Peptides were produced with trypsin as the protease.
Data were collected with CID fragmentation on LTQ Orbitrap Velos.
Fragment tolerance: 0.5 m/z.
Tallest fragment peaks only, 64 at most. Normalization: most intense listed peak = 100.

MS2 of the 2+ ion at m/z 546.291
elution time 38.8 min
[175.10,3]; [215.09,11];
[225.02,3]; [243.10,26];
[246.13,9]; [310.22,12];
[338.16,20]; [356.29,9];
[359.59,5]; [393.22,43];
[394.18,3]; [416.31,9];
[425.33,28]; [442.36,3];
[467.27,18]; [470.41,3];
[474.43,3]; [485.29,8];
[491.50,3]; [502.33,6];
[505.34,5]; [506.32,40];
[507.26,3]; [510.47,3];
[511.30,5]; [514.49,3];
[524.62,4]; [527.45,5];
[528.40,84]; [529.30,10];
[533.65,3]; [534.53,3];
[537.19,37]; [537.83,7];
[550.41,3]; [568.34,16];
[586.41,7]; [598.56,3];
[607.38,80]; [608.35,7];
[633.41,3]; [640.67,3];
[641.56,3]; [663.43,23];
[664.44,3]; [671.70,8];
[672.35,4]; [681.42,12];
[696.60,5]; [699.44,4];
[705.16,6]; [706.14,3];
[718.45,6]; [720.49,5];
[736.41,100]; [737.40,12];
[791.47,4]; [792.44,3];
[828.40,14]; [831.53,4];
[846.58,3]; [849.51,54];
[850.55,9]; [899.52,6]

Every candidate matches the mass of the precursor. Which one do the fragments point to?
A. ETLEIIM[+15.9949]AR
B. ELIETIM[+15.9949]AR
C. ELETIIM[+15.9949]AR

B, ELIETIM[+15.9949]AR.

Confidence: very strong, 99%
What each peak is: 175.10 -> y1, 215.09 -> a2, 243.10 -> b2, 246.13 -> y2, 338.16 -> b3-H2O, 356.29 -> b3, 393.22 -> y3, 394.18 -> y3 iso1, 416.31 -> y7-H2O²⁺, 425.33 -> y7²⁺, 467.27 -> b4-H2O, 485.29 -> b4, 506.32 -> y4, 507.26 -> y4 iso1, 537.19 -> p-H2O²⁺, 568.34 -> b5-H2O, 586.41 -> b5, 607.38 -> y5, 608.35 -> y5 iso1, 681.42 -> b6-H2O, 699.44 -> b6, 718.45 -> y6-H2O, 736.41 -> y6, 737.40 -> y6 iso1, 828.40 -> b7-H2O, 831.53 -> y7-H2O, 846.58 -> b7, 849.51 -> y7, 850.55 -> y7 iso1, 899.52 -> b8-H2O